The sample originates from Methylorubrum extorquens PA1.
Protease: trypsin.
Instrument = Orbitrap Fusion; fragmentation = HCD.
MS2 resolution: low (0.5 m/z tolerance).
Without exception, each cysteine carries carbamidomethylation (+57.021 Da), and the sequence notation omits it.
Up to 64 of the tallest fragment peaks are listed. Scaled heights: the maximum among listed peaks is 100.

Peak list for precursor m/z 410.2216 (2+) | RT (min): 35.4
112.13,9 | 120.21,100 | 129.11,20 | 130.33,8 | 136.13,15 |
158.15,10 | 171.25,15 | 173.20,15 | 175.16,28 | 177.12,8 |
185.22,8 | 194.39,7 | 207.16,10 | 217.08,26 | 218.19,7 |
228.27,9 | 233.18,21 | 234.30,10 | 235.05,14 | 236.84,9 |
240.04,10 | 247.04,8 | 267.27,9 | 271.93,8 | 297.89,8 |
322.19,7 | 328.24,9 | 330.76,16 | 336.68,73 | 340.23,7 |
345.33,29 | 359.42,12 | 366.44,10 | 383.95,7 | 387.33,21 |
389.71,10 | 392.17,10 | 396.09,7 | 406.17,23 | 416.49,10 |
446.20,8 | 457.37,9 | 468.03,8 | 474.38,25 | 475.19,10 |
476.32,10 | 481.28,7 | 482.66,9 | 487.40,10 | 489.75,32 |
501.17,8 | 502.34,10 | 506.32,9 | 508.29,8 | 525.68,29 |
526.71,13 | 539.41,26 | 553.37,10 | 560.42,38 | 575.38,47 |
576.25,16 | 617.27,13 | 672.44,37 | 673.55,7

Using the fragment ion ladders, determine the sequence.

In neutral form, the 2+ precursor at m/z 410.2216 has a mass of 818.429 Da.

The y-ion series, read from the C-terminus, with a start of 19.018 (water plus a proton):
y1 175.16: +156.14 = R
y3 345.33: +170.17 = a gap, perhaps A + V, or G + L/I
y4 474.38: +129.05 = E
y5 575.38: +101.00 = T
y6 672.44: +97.06 = P
Remaining mass between the last y ion and MH+: 147.00 = F

Sequence with mass gaps: FPTE<gap 170.17>R.

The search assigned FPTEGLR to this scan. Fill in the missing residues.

- GL: calculated 170.106, observed 170.17
The peptide's calculated mass is 818.429 Da.

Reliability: 0.98
Matched peaks: 158.15 y1-17 | 175.16 y1 | 328.24 b3-18 or y3-17 | 336.68 y6(2+) | 345.33 y3 | 474.38 y4 | 575.38 y5 | 576.25 y5 isotope | 672.44 y6 | 673.55 y6 isotope